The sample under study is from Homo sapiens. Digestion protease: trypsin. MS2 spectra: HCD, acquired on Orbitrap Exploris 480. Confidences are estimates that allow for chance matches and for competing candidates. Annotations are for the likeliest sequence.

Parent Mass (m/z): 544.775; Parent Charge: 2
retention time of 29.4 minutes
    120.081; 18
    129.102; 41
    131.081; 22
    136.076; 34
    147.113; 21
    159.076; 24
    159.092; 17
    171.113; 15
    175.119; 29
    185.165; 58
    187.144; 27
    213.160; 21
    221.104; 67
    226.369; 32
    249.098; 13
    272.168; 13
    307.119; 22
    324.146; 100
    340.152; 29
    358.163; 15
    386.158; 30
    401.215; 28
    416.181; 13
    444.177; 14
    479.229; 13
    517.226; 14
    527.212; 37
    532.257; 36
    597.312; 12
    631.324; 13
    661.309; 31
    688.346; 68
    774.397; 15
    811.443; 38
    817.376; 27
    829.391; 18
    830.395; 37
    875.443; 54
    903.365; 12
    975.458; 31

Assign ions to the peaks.
175.119	y1 +R
401.215	y3 +PE
532.257	y4 +M
631.324	y5 +V
975.458	y9
171.113	b2 +LG
479.229	y9-18^2+

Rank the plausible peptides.
  LGTEGVMPER (prob. 0.99)

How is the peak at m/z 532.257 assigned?
m/z 532.257, ion y4, the last 4 residues (MPER), charge 1+.